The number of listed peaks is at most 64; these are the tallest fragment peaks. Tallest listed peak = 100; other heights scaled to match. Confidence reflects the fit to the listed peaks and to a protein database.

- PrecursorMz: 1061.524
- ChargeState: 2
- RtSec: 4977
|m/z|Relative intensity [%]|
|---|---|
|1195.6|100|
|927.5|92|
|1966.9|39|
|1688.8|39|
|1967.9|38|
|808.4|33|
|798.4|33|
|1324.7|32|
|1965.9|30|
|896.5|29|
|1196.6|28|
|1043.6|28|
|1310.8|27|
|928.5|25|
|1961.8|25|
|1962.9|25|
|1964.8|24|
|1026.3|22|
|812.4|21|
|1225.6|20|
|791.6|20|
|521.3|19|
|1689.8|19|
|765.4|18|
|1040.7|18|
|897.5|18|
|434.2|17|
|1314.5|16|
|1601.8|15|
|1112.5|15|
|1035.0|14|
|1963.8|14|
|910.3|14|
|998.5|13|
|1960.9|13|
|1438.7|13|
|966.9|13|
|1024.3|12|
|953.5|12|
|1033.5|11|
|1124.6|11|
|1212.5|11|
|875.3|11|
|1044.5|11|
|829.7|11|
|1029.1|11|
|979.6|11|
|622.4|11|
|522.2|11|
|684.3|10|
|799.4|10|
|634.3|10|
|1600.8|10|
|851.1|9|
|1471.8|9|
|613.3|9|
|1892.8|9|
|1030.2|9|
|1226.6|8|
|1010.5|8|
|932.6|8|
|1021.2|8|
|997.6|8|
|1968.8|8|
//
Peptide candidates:
- (+304.21)-ESYQDANLVFEEFAR [99%]
Modified residues: a TMTpro tag on the N-terminus | Chemical formula: C89[13C]7H141N21[15N]2O31 | Monoisotopic mass: 2121.0339 Da | Explained intensity: 51% | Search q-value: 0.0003 | Protein's organism: Homo sapiens | Observed mass: 2121.033 Da | Order not shown by the fragments: E12-R15
Ion assignments:
434.2,b1
521.3,b2
522.2,y4
634.3,y5-NH3
684.3,b3
798.4,y6
799.4,y6 13C
812.4,b4
897.5,y7
927.5,b5
928.5,b5 13C
998.5,b6
1010.5,y8
1112.5,b7
1124.6,y9
1195.6,y10
1196.6,y10 13C
1225.6,b8
1226.6,b8 13C
1310.8,y11
1324.7,b9
1438.7,y12
1471.8,b10
1600.8,b11
1601.8,y13
1688.8,y14
1689.8,y14 13C

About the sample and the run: Sample species: Homo sapiens. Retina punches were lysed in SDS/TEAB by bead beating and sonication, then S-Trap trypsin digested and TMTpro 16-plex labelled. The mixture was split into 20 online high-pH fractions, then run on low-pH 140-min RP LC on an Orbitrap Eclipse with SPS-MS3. The sample: material: retina (macular punch inferior to fovea); mixed in multiplex: post-mortem interval 12 h and 18 h, 7 donors; fraction: high pH fraction 23% acetonitrile. Digestion of the proteins employed trypsin. Mass spectrometer: Orbitrap Eclipse. Fragmentation method: CID. Expect fragment mass errors of up to 0.5 m/z.